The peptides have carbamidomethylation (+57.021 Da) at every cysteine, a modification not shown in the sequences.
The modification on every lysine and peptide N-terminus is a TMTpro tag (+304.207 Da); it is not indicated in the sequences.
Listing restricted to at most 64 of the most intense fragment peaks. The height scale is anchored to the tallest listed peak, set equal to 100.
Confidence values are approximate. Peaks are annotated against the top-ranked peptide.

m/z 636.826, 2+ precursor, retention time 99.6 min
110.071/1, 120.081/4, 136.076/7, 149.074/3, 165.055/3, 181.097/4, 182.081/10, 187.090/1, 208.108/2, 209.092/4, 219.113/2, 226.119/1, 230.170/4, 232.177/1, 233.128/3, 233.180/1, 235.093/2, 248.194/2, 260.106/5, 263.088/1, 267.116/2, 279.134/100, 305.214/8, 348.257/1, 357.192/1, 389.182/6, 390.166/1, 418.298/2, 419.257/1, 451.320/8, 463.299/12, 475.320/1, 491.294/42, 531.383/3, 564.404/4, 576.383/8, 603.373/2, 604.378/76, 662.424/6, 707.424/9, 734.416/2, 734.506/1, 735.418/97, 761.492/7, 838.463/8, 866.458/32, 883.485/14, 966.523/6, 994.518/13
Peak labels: 182.081 = y1 +Y; 279.134 = y2 +P; 491.294 = b1 +W; 604.378 = b2 +L; 735.418 = b3 +M; 866.458 = b4 +M; 994.518 = b5 +Q; 389.182 = y3-H2O; 390.166 = y3-NH3; 463.299 = a1; 576.383 = a2; 707.424 = a3; 838.463 = a4; 966.523 = a5; 226.119 = int QP; 235.093 = int MM-CO; 260.106 = int MQ; 263.088 = int MM; 136.076 = immonium Y; 305.214 = whole tag
Best candidate: WLMMQPY
Conf.: confident
Other candidates: none found
Theoretical neutral mass: 1271.6367 Da | Precursor neutral mass: 1271.637 Da | Cleavage: one end was not made by the enzyme

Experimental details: The sample material stems from Rattus norvegicus. The sample: material: hippocampus; time: young adult (8 weeks old at start); tmt mix: ethanol gavage and water gavage rats; fraction: 20. Protease used: trypsin. Acquisition instrument: Q Exactive HF.